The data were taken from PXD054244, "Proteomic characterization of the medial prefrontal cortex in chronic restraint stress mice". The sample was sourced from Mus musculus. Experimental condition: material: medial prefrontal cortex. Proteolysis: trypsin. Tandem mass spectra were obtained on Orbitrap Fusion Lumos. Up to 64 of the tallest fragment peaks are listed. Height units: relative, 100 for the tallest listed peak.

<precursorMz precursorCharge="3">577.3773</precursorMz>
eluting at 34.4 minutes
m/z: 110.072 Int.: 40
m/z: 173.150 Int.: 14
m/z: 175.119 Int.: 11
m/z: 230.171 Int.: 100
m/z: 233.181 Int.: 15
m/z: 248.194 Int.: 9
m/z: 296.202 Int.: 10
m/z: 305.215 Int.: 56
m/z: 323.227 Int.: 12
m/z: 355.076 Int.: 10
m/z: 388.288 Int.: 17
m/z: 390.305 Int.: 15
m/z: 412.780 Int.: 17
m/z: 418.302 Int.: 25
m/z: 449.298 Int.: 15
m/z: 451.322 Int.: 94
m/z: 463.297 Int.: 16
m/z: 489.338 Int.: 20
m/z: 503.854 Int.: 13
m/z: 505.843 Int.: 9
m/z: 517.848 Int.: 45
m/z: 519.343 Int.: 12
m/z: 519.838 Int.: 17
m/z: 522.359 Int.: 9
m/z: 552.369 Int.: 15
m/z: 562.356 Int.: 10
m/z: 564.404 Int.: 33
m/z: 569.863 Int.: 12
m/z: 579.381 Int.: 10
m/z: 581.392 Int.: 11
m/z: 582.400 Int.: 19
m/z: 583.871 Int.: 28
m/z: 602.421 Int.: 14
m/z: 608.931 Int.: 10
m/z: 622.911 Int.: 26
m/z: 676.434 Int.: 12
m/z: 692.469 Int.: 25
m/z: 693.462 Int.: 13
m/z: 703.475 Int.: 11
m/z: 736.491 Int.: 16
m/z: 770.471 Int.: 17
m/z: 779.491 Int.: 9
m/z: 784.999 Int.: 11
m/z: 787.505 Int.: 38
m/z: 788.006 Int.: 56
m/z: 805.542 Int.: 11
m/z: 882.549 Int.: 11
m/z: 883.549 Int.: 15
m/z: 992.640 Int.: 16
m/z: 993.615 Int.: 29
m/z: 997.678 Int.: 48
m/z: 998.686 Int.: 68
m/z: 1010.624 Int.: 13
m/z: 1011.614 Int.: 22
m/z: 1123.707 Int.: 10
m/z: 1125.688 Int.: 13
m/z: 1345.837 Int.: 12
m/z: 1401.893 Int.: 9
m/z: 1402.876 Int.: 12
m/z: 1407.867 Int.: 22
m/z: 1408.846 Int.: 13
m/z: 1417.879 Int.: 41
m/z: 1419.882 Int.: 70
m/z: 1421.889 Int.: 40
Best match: (+304.21)-K(+304.21)GMLQLK(+304.21)
P(correct): 0.98
Elemental formula: C60[13C]21H143N13[15N]6O18S | Cleavages seen: 5 of 6 | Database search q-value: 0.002 | Protein match: Focal adhesion kinase 1 (Ptk2, P34152) | Residues: 313-319 | Precursor neutral mass: 1729.110 Da | Stretches of unproven order: G2-M3
Annotation:
305.215: whole tag
451.322: y(1)
463.297: b(3)^2+
519.838: b(4)^2+
564.404: y(2)
583.871: b(5)^2+
692.469: y(3)
805.542: y(4)
993.615: y(6)